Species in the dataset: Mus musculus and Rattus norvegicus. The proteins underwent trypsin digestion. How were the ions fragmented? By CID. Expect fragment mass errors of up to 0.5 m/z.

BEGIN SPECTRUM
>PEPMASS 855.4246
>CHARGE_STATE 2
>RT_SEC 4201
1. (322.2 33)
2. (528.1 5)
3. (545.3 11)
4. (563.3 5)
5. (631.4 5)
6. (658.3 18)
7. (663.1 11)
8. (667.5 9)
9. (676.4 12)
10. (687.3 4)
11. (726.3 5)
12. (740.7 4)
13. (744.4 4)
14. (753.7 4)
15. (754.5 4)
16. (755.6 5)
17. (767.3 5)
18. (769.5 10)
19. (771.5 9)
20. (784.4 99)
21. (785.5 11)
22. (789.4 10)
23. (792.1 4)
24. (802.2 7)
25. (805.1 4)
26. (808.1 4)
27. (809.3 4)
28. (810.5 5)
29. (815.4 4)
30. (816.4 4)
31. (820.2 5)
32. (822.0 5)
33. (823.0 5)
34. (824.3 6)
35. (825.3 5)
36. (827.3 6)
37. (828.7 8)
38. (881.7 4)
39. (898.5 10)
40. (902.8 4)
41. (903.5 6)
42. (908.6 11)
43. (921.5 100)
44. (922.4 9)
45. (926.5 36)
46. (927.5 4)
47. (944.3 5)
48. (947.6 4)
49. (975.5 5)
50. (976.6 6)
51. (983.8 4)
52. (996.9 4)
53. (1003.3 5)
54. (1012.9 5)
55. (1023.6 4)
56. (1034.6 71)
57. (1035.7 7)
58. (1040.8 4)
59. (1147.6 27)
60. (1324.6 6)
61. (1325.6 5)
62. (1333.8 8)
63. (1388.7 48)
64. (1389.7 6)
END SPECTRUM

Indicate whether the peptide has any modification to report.
No modifications to list.

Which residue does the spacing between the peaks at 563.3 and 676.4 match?
The spacing comes out at 113.1. That corresponds to leucine or isoleucine (L/I), residue mass 113.1.

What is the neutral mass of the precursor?
1708.835 Da, i.e. (m/z − 1.00728) × 2.

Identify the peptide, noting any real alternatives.
TAGFWIIHPYSDFR
Est. probability: 99%
Other possibilities: none

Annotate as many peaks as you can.
y_2 at 322.2, b_5-H2O at 545.3, b_5 at 563.3, b_6-H2O at 658.3, y_10++ at 667.5, b_6 at 676.4, y_5 at 687.3, y_6-NH3 at 767.3, y_12++ at 769.5, b_7-H2O at 771.5, y_6 at 784.4, y_6 isotope at 785.5, b_7 at 789.4, a_8 at 898.5, y_7-H2O at 903.5, b_8-H2O at 908.6, y_7 at 921.5, y_7 isotope at 922.4, b_8 at 926.5, b_8 isotope at 927.5, b_9 at 1023.6, y_8 at 1034.6, y_8 isotope at 1035.7, y_9 at 1147.6, y_10 at 1333.8, b_12 at 1388.7, b_12 isotope at 1389.7

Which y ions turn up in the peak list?
y2, y5, y6, y7, y8, y9, y10 and y12.